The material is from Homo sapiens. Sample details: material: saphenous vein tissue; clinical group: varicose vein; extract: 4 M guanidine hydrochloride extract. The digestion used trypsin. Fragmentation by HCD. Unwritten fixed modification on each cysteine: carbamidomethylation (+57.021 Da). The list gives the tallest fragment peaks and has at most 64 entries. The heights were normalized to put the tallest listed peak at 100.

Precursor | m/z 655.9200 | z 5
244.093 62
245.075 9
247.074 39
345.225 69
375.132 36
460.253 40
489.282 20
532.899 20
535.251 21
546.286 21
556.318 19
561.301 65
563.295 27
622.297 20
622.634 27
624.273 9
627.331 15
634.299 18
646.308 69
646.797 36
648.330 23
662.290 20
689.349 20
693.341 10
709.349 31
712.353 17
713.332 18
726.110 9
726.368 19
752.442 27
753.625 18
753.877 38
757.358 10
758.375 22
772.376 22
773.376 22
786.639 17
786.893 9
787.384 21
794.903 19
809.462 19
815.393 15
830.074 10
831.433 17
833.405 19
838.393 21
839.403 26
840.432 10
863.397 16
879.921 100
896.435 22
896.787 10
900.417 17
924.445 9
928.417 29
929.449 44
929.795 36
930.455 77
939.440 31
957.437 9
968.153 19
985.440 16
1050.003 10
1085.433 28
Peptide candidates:
- MDQITAQKEEDKVGGTPSREQDAAQTDGLR as its M+1 isotope (0.90)
Modifications: none | Intensity explained: 34% | Backbone bonds with an ion: 12 of 29 | Species: Homo sapiens | Observed mass: 3274.564 Da (M+1 peak)
Marked peaks:
  345.225 y3
  460.253 y4
  561.301 y5
  689.349 y6
  831.433 y8
  772.376 y14++
  879.921 y17++
  929.449 y18++
  929.795 y26+++
  247.074 b2
  375.132 b3
  709.349 b12++
  787.384 b14++
  815.393 b22+++